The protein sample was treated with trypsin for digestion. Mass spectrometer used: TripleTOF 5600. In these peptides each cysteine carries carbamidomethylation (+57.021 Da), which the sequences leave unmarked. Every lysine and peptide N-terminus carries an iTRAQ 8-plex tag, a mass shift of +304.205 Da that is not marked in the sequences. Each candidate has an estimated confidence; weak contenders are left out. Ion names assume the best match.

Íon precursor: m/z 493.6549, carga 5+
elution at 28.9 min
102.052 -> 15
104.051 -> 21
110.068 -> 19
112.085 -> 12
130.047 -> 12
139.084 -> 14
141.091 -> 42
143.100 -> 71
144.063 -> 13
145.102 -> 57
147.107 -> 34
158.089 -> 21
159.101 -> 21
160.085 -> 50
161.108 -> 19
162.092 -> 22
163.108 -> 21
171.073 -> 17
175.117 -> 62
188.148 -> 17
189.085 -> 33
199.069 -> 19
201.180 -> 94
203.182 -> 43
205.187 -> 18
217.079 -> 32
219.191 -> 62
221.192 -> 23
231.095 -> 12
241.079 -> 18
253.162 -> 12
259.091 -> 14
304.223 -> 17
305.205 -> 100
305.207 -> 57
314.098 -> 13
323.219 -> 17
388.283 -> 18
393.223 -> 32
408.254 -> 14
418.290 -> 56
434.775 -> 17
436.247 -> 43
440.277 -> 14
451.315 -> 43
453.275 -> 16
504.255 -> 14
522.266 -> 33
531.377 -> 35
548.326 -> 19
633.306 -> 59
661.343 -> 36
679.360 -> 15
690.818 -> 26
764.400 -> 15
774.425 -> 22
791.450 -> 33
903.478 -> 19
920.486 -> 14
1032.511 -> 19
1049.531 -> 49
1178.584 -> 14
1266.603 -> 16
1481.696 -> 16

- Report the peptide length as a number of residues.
  Number of residues: 15.

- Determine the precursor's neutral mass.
  The m/z less the proton mass (1.00728), all multiplied by 5, is 2463.238 Da.

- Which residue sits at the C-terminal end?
  Residue: arginine (R).

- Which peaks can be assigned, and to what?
  y1 +R at 175.117, y3 +AF at 393.223, y4 +E at 522.266, y6 +IR at 791.450, y7 +E at 920.486, y8 +E at 1049.531, y9 +E at 1178.584, y10++ +S at 633.306, y11++ +D at 690.818, y12 +T at 1481.696, b1 +M at 436.247, b2++ +K at 434.775, y1-NH3 at 158.089, y4-H2O at 504.255, y5-NH3 at 661.343, y6-NH3 at 774.425, y7-NH3 at 903.478, y8-NH3 at 1032.511, a1 at 408.254, int. KDTD at 764.400, Imm-M at 104.051, Imm-R-NH3 at 112.085

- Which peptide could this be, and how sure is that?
  MKDTDSEEEIREAFR
Estimated confidence: 99%

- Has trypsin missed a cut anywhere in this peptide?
  The peptide has 2, after K2 and R11.

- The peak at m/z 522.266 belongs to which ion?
  The ion y4 gives the peak at m/z 522.266; it corresponds to the last 4 residues (EAFR), charge 1+.